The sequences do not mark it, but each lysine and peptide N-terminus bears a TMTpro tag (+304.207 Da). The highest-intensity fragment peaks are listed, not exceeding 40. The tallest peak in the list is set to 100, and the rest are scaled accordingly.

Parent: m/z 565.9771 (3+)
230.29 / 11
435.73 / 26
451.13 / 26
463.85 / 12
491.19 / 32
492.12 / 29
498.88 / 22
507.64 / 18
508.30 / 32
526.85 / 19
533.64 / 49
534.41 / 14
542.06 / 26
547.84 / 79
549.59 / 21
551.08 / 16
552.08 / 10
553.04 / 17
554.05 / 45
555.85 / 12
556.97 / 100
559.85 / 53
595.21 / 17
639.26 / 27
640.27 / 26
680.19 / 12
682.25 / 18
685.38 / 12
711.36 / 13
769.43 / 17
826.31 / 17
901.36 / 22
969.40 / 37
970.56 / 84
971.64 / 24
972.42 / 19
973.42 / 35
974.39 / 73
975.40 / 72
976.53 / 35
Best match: ELHGEGSSSGK, 99%
Precursor error: +0.6 ppm; Explained intensity: 21%; Species: Homo sapiens; Peptide ends: one end was not made by the enzyme
Interpreted peaks:
230.29 / 11 (unknown)
435.73 / 26 (b5^2+)
451.13 / 26 (y1)
463.85 / 12 (unknown)
491.19 / 32 (unknown)
492.12 / 29 (unknown)
498.88 / 22 (b7-H2O^2+)
507.64 / 18 (b7^2+)
508.30 / 32 (y2)
526.85 / 19 (unknown)
533.64 / 49 (unknown)
534.41 / 14 (unknown)
542.06 / 26 (unknown)
547.84 / 79 (unknown)
549.59 / 21 (unknown)
551.08 / 16 (b8^2+)
552.08 / 10 (unknown)
553.04 / 17 (unknown)
554.05 / 45 (unknown)
555.85 / 12 (unknown)
556.97 / 100 (unknown)
559.85 / 53 (precursor-H2O^3+)
595.21 / 17 (y3 or b9^2+)
639.26 / 27 (unknown)
640.27 / 26 (unknown)
680.19 / 12 (unknown)
682.25 / 18 (y4)
685.38 / 12 (unknown)
711.36 / 13 (unknown)
769.43 / 17 (y5)
826.31 / 17 (y6)
901.36 / 22 (unknown)
969.40 / 37 (unknown)
970.56 / 84 (unknown)
971.64 / 24 (unknown)
972.42 / 19 (unknown)
973.42 / 35 (unknown)
974.39 / 73 (unknown)
975.40 / 72 (unknown)
976.53 / 35 (unknown)

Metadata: The sample under study is from Homo sapiens. Conditions of this sample: strain: THP-1; material: cells, anti-FLAG immunoprecipitate; treatment: anti-FLAG pull-down; mixed bait: parental, FLAG-KANSL2, FLAG-KANSL3, FLAG-KAT8. Peptides were generated by digestion with trypsin. Instrument and fragmentation method: Orbitrap Fusion Lumos, CID. Fragment tolerance: 0.5 m/z.